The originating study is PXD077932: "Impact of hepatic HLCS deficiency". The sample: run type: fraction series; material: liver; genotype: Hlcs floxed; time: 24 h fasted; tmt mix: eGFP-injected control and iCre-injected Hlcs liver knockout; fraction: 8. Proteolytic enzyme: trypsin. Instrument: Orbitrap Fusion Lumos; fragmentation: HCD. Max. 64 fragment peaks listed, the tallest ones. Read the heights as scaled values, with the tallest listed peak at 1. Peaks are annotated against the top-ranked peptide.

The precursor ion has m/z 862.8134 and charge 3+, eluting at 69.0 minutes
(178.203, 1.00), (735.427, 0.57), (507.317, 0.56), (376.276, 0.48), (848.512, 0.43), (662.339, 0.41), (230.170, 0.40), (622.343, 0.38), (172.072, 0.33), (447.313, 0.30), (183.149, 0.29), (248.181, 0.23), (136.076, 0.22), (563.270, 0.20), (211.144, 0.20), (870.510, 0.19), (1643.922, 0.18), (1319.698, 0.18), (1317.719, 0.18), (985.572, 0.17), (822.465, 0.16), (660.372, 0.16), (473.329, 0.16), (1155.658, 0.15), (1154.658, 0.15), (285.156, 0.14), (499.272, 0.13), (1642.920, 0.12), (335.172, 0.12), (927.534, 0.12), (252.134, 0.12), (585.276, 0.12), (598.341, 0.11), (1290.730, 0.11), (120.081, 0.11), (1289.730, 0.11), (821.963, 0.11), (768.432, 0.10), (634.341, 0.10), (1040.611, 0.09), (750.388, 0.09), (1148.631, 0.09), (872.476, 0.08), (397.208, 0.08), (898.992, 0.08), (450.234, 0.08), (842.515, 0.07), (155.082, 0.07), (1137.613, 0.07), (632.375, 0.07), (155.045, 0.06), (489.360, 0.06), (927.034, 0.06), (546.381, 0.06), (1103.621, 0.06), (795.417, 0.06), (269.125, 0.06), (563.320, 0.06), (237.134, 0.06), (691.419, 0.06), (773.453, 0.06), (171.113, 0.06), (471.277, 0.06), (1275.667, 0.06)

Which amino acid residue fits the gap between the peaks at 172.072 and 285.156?
The spacing of 113.084 matches leucine or isoleucine (L/I), whose residue mass is 113.084.

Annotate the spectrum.
m/z 376.28: y1 +K[TMT6plex]
m/z 507.32: y2 +M
m/z 622.34: y3 +D
m/z 735.43: y4 +I
m/z 848.51: y5 +L
m/z 985.57: y6 +H
m/z 1148.63: y7 +Y
m/z 1319.70: y9 +GN
m/z 1642.92: y12 +PII
m/z 821.96: y12^2
m/z 927.03: y14^2 +PL
m/z 172.07: b2 +GN
m/z 285.16: b3 +L
m/z 1154.66: b12
m/z 155.05: b2-NH3
m/z 252.13: int. PPG
m/z 450.23: int. PPGPT
m/z 563.32: int. PGPTPL
m/z 136.08: imm Y
m/z 230.17: cleaved tag
m/z 822.47: y12^2+i
m/z 927.53: y14^2+i
m/z 1155.66: b12+i
m/z 1643.92: y12+i

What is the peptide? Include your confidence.
GNLPPGPTPLPIIGNYHLIDMK[TMT6plex]
Confidence: 99%

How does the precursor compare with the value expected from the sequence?
The error is -2.3 ppm relative to the theoretical m/z of 862.8154.